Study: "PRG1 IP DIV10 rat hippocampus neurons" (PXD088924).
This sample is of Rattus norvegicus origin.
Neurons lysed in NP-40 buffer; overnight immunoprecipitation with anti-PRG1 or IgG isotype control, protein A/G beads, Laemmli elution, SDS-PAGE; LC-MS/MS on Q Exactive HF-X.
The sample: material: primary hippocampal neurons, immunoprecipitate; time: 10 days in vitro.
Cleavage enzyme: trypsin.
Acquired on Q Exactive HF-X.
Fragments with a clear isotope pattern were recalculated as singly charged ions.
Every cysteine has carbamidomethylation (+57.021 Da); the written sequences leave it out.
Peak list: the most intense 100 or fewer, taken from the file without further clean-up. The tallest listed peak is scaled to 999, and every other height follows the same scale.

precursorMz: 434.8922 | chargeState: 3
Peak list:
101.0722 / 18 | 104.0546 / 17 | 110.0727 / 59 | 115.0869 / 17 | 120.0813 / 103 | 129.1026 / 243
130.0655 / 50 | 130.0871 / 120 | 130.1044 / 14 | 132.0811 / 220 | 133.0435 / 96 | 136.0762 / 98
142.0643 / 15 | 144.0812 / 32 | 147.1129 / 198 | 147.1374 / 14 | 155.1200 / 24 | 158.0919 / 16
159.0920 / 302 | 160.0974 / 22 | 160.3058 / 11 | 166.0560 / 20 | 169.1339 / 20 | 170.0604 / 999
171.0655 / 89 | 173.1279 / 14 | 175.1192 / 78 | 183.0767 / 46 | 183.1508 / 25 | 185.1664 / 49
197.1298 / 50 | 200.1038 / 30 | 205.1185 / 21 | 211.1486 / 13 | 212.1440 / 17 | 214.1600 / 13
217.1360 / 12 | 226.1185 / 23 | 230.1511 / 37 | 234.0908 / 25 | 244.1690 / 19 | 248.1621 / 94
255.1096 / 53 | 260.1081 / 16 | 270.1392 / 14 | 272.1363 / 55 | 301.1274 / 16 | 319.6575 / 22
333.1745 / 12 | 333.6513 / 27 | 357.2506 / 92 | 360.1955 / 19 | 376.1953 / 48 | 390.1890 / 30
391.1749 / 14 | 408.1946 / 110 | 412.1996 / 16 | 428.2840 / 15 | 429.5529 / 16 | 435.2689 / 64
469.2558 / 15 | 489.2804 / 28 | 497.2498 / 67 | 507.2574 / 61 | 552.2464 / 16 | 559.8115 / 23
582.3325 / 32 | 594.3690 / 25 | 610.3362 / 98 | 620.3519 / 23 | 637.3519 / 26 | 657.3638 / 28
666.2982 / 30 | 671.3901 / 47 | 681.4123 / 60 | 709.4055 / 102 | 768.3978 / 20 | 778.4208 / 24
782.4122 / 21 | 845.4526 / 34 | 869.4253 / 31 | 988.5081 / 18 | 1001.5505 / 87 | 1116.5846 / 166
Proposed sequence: WDRPQIVCTK, 0.99
Modified residues: only the fixed ones | Chemical formula: C57H91N17O16S | Calculated mass: 1301.6550 Da | Bonds covered: 8 of 9 | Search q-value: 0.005 | Source protein: Neurocan core protein (Ncan, P55067) | Residues the ladder does not order: P4-Q5
Peaks accounted for:
Imm-W	159.09
y1-H2O	129.10
y1	147.11
y9	1116.58
y1-NH3	130.09
y3	408.19
Imm-C(cam)	133.04
y2	248.16
y8	1001.55
int. DRPQ	497.25
y4	507.26
y2-H2O	230.15
y7	845.45
b6-NH3^2	390.19
b5-NH3	666.30
b5-NH3^2	333.65
y5	620.35
Imm-W+i	160.10
Imm-Q	101.07
y1-H2O+i	130.10